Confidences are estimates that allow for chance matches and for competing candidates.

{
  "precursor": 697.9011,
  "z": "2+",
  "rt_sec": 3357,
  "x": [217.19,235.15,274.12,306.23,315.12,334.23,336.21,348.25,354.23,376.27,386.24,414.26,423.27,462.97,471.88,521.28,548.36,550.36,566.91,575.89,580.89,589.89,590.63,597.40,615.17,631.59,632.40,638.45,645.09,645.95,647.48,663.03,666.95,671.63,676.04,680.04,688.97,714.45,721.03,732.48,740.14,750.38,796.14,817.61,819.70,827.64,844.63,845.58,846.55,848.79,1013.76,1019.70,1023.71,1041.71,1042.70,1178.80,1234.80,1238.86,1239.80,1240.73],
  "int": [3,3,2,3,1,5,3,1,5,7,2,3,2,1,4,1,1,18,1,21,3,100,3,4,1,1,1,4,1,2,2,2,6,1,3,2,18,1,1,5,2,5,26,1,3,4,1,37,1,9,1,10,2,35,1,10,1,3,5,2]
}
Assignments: 217.19 (y2), 354.23 (y3), 550.36 (y5), 1019.70 (y10), 376.27 (b1), 732.48 (b5), 845.58 (b6), 1041.71 (b8), 1178.80 (b9), 589.89 (b9^2), 638.45 (b10^2), 336.21 (y3-H2O), 827.64 (b6-H2O), 688.97 (p-H2O^2), 846.55 (b6 isotope), 1042.70 (b8 isotope)
Rank 1: (+304.21)-APTGTIPVHPT - 99%
Modified residues: a TMTpro tag on the N-terminus
Calculated mass: 1393.7890 Da
Precursor mass error: -1.0 ppm
Explained intensity: 64%
Bonds covered: 6 of 10
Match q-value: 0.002
Protein match: MBL fold metallo-hydrolase (DEJ46_06620, A0A5P2ARB2)
Protein positions: 76-86
Organism: Streptomyces venezuelae
Precursor neutral mass: 1393.788 Da
Stretches of unproven order: P2-T5, P7-V8

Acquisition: Origin (species): Streptomyces venezuelae. Enzyme: trypsin. Fragment spectra were generated by CID and measured on Orbitrap Eclipse. Fragment m/z values are accurate only to about 0.5.